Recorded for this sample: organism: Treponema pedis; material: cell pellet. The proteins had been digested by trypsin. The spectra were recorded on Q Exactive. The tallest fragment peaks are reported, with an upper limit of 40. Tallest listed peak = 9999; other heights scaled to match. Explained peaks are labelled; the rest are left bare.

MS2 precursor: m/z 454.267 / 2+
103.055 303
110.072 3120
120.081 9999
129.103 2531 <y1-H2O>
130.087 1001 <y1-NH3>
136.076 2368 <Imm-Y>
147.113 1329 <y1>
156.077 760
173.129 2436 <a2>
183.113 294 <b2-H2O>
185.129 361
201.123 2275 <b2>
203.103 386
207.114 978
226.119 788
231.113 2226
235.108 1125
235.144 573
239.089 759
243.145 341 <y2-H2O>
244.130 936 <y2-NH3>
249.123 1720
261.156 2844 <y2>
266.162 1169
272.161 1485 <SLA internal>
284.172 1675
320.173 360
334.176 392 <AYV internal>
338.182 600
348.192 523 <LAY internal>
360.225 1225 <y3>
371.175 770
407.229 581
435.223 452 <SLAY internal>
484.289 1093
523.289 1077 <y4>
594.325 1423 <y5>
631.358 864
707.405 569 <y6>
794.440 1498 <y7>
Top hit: ISLAYVNK
Reliability: very strong, 99%
Chemical formula: C42H70N10O12; Explained intensity: 45%; Backbone bonds with an ion: 7 of 7; Precursor neutral mass: 906.519 Da; Residues the ladder does not order: none